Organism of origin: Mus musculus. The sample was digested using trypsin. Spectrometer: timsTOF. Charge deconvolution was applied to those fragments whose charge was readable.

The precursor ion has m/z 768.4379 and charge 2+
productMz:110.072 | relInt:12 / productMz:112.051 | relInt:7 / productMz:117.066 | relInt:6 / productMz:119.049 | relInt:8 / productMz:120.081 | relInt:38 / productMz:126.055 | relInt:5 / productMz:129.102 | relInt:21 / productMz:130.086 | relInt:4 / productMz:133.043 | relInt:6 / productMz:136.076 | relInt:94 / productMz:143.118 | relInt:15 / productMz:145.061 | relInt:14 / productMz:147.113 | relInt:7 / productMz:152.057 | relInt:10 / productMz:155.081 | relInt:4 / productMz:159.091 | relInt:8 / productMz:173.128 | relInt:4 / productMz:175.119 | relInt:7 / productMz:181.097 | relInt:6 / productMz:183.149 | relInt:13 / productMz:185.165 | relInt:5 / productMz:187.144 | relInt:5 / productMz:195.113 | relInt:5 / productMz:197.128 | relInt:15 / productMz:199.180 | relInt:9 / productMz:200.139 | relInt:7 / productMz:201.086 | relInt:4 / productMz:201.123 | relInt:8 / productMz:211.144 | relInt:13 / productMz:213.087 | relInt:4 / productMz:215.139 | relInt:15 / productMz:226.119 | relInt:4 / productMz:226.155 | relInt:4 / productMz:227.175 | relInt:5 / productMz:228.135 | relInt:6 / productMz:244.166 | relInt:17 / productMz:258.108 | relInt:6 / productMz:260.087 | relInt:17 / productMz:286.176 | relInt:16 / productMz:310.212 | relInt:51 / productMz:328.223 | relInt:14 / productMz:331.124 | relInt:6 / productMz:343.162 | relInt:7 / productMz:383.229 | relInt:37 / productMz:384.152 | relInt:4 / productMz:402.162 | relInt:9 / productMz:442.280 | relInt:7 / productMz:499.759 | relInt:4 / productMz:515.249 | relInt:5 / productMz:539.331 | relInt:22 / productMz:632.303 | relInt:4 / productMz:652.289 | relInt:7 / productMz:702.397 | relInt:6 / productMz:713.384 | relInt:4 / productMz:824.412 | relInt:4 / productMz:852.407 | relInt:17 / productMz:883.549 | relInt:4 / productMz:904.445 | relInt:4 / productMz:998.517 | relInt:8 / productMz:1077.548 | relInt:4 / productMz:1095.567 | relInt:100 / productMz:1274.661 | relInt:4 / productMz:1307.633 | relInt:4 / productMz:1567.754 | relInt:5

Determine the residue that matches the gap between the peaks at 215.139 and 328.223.
Observed difference: 113.084. Matching residue: leucine or isoleucine (L/I). Residue mass: 113.084.

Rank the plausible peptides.
LTLLPPTSPGDTVPK
How sure: 0.99

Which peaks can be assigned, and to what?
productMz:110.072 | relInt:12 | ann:? / productMz:112.051 | relInt:7 | ann:? / productMz:117.066 | relInt:6 | ann:? / productMz:119.049 | relInt:8 | ann:? / productMz:120.081 | relInt:38 | ann:? / productMz:126.055 | relInt:5 | ann:? / productMz:129.102 | relInt:21 | ann:y1-H2O / productMz:130.086 | relInt:4 | ann:y1-NH3 / productMz:133.043 | relInt:6 | ann:? / productMz:136.076 | relInt:94 | ann:? / productMz:143.118 | relInt:15 | ann:? / productMz:145.061 | relInt:14 | ann:? / productMz:147.113 | relInt:7 | ann:y1 / productMz:152.057 | relInt:10 | ann:? / productMz:155.081 | relInt:4 | ann:? / productMz:159.091 | relInt:8 | ann:? / productMz:173.128 | relInt:4 | ann:? / productMz:175.119 | relInt:7 | ann:? / productMz:181.097 | relInt:6 | ann:? / productMz:183.149 | relInt:13 | ann:? / productMz:185.165 | relInt:5 | ann:? / productMz:187.144 | relInt:5 | ann:a2 / productMz:195.113 | relInt:5 | ann:? / productMz:197.128 | relInt:15 | ann:b2-H2O / productMz:199.180 | relInt:9 | ann:? / productMz:200.139 | relInt:7 | ann:? / productMz:201.086 | relInt:4 | ann:? / productMz:201.123 | relInt:8 | ann:? / productMz:211.144 | relInt:13 | ann:? / productMz:213.087 | relInt:4 | ann:? / productMz:215.139 | relInt:15 | ann:b2 / productMz:226.119 | relInt:4 | ann:? / productMz:226.155 | relInt:4 | ann:y2-H2O / productMz:227.175 | relInt:5 | ann:? / productMz:228.135 | relInt:6 | ann:? / productMz:244.166 | relInt:17 | ann:y2 / productMz:258.108 | relInt:6 | ann:? / productMz:260.087 | relInt:17 | ann:? / productMz:286.176 | relInt:16 | ann:? / productMz:310.212 | relInt:51 | ann:b3-H2O / productMz:328.223 | relInt:14 | ann:b3 / productMz:331.124 | relInt:6 | ann:? / productMz:343.162 | relInt:7 | ann:internal-TSPG / productMz:383.229 | relInt:37 | ann:? / productMz:384.152 | relInt:4 | ann:? / productMz:402.162 | relInt:9 | ann:? / productMz:442.280 | relInt:7 | ann:? / productMz:499.759 | relInt:4 | ann:y10²⁺ / productMz:515.249 | relInt:5 | ann:? / productMz:539.331 | relInt:22 | ann:? / productMz:632.303 | relInt:4 | ann:? / productMz:652.289 | relInt:7 | ann:? / productMz:702.397 | relInt:6 | ann:? / productMz:713.384 | relInt:4 | ann:y7 / productMz:824.412 | relInt:4 | ann:? / productMz:852.407 | relInt:17 | ann:? / productMz:883.549 | relInt:4 | ann:? / productMz:904.445 | relInt:4 | ann:? / productMz:998.517 | relInt:8 | ann:y10 / productMz:1077.548 | relInt:4 | ann:y11-H2O / productMz:1095.567 | relInt:100 | ann:y11 / productMz:1274.661 | relInt:4 | ann:? / productMz:1307.633 | relInt:4 | ann:? / productMz:1567.754 | relInt:5 | ann:?

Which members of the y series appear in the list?
y1, y2, y7, y10 and y11.

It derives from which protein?
Mannosyl-oligosaccharide glucosidase (Mogs, Q80UM7), residues 241 to 255.

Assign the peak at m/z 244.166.
m/z: 244.166 | Ion: y2 | Description: the last 2 residues (PK), charge 1+